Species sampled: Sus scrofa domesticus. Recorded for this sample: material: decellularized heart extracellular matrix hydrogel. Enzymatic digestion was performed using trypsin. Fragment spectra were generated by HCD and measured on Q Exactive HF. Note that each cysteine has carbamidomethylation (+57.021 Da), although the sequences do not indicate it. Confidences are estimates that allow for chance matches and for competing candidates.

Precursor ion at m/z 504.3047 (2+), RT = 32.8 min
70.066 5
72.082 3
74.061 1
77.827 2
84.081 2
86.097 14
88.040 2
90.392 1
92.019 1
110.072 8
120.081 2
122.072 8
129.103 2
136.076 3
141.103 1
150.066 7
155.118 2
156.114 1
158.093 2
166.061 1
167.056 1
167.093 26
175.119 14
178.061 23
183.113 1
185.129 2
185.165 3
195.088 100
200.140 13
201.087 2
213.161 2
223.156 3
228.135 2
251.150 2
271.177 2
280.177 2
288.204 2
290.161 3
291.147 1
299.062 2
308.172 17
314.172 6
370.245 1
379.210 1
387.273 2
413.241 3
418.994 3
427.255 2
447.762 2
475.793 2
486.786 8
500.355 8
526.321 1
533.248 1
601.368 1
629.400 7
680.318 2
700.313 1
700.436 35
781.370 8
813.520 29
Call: GHIAELVLR
Reliability: 0.99
PTMs: none; Elemental formula: C45H78N14O12; Monoisotopic mass: 1006.5924 Da; Explained intensity: 73%; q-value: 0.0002; Observed mass: 1006.595 Da
Fragment ions: 72.082 is immonium V, 86.097 is immonium L/I, 110.072 is immonium H, 158.093 is y_1-NH3, 167.093 is a_2, 175.119 is y_1, 185.129 is int(IA), 185.165 is int(LV-CO), 195.088 is b_2, 201.087 is int(AE), 213.161 is int(LV), 223.156 is int(HI-CO), 251.150 is int(HI), 271.177 is y_2-NH3, 280.177 is a_3, 288.204 is y_2, 290.161 is b_3-H2O, 308.172 is b_3, 314.172 is int(IAE), 370.245 is y_3-NH3, 379.210 is b_4, 387.273 is y_3, 413.241 is int(AELV), 427.255 is int(IAEL), 475.793 is y_8++, 500.355 is y_4, 629.400 is y_5, 700.436 is y_6, 813.520 is y_7